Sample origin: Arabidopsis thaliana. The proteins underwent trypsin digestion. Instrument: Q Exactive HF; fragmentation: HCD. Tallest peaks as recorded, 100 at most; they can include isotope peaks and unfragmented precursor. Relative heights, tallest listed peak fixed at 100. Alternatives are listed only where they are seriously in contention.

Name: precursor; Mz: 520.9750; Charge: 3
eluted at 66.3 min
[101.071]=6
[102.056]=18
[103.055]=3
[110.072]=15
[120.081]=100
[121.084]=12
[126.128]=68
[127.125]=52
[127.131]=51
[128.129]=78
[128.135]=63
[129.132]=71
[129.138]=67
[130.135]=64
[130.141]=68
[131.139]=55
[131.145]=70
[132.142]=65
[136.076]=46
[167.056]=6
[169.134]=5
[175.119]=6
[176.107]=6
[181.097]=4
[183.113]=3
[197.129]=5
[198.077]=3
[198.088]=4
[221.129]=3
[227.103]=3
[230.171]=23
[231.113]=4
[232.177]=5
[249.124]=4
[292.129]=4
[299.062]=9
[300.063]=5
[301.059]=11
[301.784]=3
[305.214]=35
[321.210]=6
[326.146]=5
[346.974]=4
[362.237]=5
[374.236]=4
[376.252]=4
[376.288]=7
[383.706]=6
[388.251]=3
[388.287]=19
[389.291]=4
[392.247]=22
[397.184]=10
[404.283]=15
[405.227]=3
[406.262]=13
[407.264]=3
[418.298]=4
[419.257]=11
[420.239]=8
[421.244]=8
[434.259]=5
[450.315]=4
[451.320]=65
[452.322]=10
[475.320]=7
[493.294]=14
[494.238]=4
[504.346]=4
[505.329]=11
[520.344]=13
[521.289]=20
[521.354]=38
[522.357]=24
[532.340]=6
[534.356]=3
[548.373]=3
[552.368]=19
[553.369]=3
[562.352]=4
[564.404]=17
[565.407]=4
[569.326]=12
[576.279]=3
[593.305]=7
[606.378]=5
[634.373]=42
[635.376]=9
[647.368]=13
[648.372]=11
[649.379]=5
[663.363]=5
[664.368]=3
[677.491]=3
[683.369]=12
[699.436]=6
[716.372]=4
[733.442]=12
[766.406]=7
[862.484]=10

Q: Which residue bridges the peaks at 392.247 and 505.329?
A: The spacing comes out at 113.082. That corresponds to leucine or isoleucine (L/I), residue mass 113.084.

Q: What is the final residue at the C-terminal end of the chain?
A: Lysine (K).

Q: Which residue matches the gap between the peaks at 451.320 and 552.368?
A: Gap 101.048: threonine (T), residue mass 101.048.

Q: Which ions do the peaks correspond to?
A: [(451.320, "y1"), (552.368, "y2"), (699.436, "y3"), (392.247, "b1"), (505.329, "b2"), (634.373, "b3"), (733.442, "b4"), (862.484, "b5"), (534.356, "y2-H2O"), (606.378, "a3"), (102.056, "immonium E"), (120.081, "immonium F"), (305.214, "tag ion"), (126.128, "reporter"), (127.125, "reporter"), (127.131, "reporter"), (128.129, "reporter"), (128.135, "reporter"), (129.132, "reporter"), (129.138, "reporter"), (130.135, "reporter"), (130.141, "reporter"), (131.139, "reporter"), (131.145, "reporter"), (132.142, "reporter"), (121.084, "immonium F iso1"), (452.322, "y1 iso1"), (553.369, "y2 iso1"), (635.376, "b3 iso1")]

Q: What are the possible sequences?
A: {"(tmtpro)-SLEVEFTK(tmtpro)": "confident"}

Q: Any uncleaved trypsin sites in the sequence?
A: The peptide contains none.

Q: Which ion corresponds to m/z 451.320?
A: m/z 451.320: y1, the last residue (K), charge 1+.

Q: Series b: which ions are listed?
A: b1, b2, b3, b4 and b5.

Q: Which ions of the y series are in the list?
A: y1, y2 and y3.